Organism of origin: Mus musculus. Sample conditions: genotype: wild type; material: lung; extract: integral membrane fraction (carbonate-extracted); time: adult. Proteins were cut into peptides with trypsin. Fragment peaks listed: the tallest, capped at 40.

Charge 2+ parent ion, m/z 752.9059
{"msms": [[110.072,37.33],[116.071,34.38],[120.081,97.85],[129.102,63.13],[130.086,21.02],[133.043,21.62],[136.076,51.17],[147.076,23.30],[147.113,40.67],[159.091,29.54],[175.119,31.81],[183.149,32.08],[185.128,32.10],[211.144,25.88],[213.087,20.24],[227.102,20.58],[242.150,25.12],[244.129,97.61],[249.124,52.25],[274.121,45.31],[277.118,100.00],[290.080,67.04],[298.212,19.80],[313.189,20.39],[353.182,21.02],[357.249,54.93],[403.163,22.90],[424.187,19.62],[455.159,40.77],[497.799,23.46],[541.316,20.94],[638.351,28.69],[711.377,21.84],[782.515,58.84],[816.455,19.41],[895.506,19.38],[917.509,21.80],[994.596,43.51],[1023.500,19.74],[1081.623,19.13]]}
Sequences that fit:
* FEFSPDPSKIPIK (99%)
Calculated monoisotopic mass: 1503.7973 Da; Error: -0.1 ppm; Bonds covered: 6 of 12; Source protein: Cytochrome P450 4B1 (Cyp4b1, Q64462); Residues: 474-486; Organism: Mus musculus; Precursor neutral mass: 1503.797 Da
Assigned peaks:
* 120.081 = F immonium
* 129.102 = y(1)-H2O
* 130.086 = y(1)-NH3
* 147.113 = y(1)
* 249.124 = a(2)
* 277.118 = b(2)
* 313.189 = int PSK
* 357.249 = y(3)
* 424.187 = b(3)
* 497.799 = y(9)++
* 541.316 = y(10)++
* 638.351 = int PDPSKI
* 782.515 = y(7)
* 994.596 = y(9)
* 1081.623 = y(10)